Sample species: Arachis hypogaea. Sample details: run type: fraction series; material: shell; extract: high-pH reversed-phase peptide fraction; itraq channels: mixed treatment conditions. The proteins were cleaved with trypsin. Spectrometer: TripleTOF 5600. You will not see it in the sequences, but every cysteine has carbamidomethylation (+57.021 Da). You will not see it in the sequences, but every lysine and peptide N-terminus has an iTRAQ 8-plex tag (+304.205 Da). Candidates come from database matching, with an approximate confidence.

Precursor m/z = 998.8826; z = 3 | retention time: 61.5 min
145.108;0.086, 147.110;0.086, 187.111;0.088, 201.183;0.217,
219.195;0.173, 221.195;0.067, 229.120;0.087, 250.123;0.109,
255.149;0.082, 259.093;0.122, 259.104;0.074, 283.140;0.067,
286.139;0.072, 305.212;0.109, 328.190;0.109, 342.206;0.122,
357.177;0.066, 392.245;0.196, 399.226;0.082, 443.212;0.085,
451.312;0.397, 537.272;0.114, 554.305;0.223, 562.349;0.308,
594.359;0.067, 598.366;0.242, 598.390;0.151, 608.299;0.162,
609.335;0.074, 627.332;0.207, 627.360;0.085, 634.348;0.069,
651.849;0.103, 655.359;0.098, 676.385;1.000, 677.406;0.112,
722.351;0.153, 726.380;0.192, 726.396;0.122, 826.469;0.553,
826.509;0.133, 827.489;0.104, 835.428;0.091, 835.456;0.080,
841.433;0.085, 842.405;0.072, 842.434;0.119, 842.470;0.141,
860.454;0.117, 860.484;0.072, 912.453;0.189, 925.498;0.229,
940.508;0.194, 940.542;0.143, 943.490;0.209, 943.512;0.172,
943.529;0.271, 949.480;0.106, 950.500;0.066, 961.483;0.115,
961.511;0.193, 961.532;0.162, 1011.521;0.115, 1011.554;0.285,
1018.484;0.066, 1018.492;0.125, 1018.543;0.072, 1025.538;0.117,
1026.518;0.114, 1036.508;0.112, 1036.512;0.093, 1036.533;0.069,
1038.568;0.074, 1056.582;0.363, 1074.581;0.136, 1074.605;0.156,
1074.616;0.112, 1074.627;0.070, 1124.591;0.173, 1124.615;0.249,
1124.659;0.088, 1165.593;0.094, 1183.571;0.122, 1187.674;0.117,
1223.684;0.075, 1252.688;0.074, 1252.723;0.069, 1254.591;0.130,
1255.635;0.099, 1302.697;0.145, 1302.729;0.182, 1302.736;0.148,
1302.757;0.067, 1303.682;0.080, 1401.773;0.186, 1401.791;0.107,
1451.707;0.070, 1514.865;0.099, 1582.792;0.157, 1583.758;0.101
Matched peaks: y1 +K (451.312) | y2 +F (598.390) | y4 +PM (826.469) | y5 +N (940.508) | y6 +A (1011.554) | y7 +I (1124.659) | y9 +GA (1252.688) | b1 +S (392.245) | b3 +GL (562.349) | b4 +N (676.385) | b6 +PS (860.484) | b7 +T (961.532) | b8 +L (1074.605) | b9 +L (1187.674) | b10 +D (1302.729) | b11 +V (1401.791) | b12 +L (1514.865) | y7-NH3++ (554.305) | b6-H2O (842.470) | b7-H2O (943.512) | b8-H2O (1056.582) | ANP internal (283.140) | PST internal (286.139) | DLGA internal (357.177) | DVLD internal (443.212) | PSTLLD internal (627.332) | cleaved tag (305.212)
Best hit: SGLNPSTLLDVLDLGAIANPMFK, secure, 99%
Formula: C121[13C]14H224N32[15N]2O39S
Error: -15.4 ppm
Share of listed intensity explained: 39%
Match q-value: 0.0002
Observed mass: 2993.626 Da